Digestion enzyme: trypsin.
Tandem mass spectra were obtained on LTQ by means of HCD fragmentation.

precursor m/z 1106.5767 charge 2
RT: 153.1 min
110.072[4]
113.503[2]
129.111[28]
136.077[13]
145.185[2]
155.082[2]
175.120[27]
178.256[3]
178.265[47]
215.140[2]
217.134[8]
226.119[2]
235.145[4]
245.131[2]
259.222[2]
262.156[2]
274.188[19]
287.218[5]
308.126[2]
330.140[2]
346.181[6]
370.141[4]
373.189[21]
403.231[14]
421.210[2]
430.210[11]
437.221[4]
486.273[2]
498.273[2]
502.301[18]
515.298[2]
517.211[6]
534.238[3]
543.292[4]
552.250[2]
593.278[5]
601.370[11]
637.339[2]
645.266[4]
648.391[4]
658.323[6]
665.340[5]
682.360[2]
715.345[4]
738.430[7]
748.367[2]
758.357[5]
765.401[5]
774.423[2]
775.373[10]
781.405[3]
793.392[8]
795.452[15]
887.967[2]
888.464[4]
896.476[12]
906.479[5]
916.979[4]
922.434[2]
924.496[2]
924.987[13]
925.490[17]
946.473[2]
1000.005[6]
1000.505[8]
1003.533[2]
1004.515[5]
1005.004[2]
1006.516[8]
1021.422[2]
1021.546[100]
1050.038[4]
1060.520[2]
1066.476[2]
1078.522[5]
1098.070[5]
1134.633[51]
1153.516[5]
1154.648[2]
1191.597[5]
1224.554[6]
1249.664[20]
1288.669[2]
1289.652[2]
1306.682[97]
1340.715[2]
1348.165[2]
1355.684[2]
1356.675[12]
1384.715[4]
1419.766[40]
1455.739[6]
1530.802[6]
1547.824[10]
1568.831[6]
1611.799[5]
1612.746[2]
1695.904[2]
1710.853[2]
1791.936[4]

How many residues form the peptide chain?
20 residues in total.

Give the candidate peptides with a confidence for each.
ISYGPFQLGDLPEGHVVEVR 0.99

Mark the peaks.
1021.546: y(9)
1306.682: y(12)
1134.633: y(10)
1419.766: y(13)
175.120: y(1)
373.189: PFQ internal
1249.664: y(11)
274.188: y(2)
502.301: y(4)
925.490: y(17)(2+)+i
795.452: y(7)
403.231: y(3)
136.077: imm Y
924.987: y(17)(2+)
896.476: y(16)(2+)
601.370: y(5)
430.210: GPFQ internal
1547.824: y(14)
1006.516: y(18)(2+)
793.392: b(7)
217.134: PF-28 internal
738.430: y(6)
346.181: b(3)-18
1530.802: y(14)-17
658.323: PFQLGD internal
1004.515: y(9)-17
1098.070: precursor-17(2+)
906.479: b(8)
1611.799: b(15)
765.401: a(7)
1078.522: b(10)
1791.936: y(16)
1050.038: y(19)(2+)
110.072: imm H
888.464: b(8)-18
543.292: PFQLG internal
1710.853: b(16)
486.273: PFQL internal
1288.669: b(12)
308.126: SYG internal
924.496: y(8)
1003.533: y(9)-18
887.967: y(16)-17(2+)
774.423: y(14)(2+)
421.210: b(4)
245.131: PF internal
946.473: b(9)-17
1289.652: y(12)-17
1060.520: b(10)-18
155.082: GP internal

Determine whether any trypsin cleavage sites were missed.
Count: 0.

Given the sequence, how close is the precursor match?
The deviation from the calculated m/z of 1106.5735 is +2.9 ppm.

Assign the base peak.
m/z 1021.546 is y(9): the last 9 residues (PEGHVVEVR), charge 1+.

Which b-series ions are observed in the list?
b4, b7, b8, b10, b12, b15 and b16.